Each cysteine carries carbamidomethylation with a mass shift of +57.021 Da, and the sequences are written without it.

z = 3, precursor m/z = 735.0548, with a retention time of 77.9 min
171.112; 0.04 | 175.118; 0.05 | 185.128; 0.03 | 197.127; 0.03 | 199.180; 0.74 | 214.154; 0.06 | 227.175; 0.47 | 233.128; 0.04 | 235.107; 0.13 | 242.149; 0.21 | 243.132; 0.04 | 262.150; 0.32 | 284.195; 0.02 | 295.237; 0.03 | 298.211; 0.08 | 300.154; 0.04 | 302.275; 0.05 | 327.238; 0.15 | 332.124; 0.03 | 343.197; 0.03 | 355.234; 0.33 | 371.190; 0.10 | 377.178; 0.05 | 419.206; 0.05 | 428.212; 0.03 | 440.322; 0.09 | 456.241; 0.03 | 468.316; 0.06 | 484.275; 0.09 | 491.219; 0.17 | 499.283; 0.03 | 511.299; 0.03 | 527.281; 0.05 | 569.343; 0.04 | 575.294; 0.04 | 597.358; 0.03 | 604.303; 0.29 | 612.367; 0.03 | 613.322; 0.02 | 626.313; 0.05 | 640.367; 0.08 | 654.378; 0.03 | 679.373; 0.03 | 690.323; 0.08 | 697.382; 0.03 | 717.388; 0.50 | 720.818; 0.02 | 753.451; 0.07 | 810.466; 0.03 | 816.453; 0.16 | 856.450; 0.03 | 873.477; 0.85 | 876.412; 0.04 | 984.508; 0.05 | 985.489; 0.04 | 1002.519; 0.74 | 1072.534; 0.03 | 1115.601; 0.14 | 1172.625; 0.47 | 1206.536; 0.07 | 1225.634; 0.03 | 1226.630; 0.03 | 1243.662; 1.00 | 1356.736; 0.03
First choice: QLPSGTLLVTGPYSVN[Deamidated]GVPM[Oxidation]R
Conf.: 0.35
Observed mass: 2202.143 Da
Peak annotations:
y1 175.118
a2 214.154
b2 242.149
y3 419.206
y5-CH4SO 511.299
y5 575.294
b7-H2O 679.373
y6 690.323
b7 697.382
b8 810.466
y8 876.412
y10-CH4SO 1072.534

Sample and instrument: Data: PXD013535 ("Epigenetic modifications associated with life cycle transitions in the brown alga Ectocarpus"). The biological material was derived from Ectocarpus siliculosus. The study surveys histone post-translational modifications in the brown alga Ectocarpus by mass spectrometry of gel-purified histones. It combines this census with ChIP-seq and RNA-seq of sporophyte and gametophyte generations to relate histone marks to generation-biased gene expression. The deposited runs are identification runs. Recorded for this sample: strain: Ec32; material: histones from isolated nuclei; extract: acid-extracted histones, SDS-PAGE gel band, protease digest. Enzyme: trypsin. The peptide ions were fragmented by HCD; the mass spectrometer was Q Exactive HF-X.